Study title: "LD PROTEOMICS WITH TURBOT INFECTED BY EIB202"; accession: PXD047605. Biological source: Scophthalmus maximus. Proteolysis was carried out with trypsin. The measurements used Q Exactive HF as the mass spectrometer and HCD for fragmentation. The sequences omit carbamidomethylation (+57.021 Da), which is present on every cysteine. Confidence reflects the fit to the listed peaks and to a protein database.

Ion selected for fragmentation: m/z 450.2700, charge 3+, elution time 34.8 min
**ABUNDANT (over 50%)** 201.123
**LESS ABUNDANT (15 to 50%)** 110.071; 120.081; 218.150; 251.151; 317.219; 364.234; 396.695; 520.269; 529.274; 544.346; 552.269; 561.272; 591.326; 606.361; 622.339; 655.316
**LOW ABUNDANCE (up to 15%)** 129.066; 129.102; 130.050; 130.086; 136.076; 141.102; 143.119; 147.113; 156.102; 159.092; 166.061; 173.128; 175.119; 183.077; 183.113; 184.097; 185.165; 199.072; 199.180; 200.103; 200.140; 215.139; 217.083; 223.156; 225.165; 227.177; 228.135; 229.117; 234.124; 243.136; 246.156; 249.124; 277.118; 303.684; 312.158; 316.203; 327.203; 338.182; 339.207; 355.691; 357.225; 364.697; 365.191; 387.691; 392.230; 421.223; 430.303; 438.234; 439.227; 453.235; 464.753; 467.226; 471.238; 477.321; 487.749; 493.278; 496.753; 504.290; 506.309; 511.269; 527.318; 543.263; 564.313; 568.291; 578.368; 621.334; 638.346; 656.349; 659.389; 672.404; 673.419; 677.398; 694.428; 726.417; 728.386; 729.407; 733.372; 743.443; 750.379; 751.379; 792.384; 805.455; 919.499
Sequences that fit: {"IHLLEAQNLVAK": "99%"}
Elemental formula: C61H105N17O17
Precursor error: +0.5 ppm
Matched intensity: 42%
Bonds covered: 10 of 11
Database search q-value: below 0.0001
Observed mass: 1347.788 Da
Order taken from the database: I1-H2
Marked peaks: Imm-H at 110.071 | y(1)-18 at 129.102 | y(1)-17 at 130.086 | y(1) at 147.113 | y(2)-18 at 200.140 | y(2)-17 at 201.123 | y(2) at 218.150 | a(2) at 223.156 | b(2) at 251.151 | b(5)(2+) at 303.684 | y(3) at 317.219 | int(NLV) at 327.203 | b(6)(2+) at 339.207 | b(3) at 364.234 | y(4) at 430.303 | b(4) at 477.321 | int(HLLE) at 493.278 | y(5)-17 at 527.318 | y(5) at 544.346 | a(5) at 578.368 | b(5) at 606.361 | b(6)-18 at 659.389 | y(6) at 672.404 | b(6) at 677.398 | y(7)-17 at 726.417 | y(7) at 743.443 | b(7) at 805.455 | b(8) at 919.499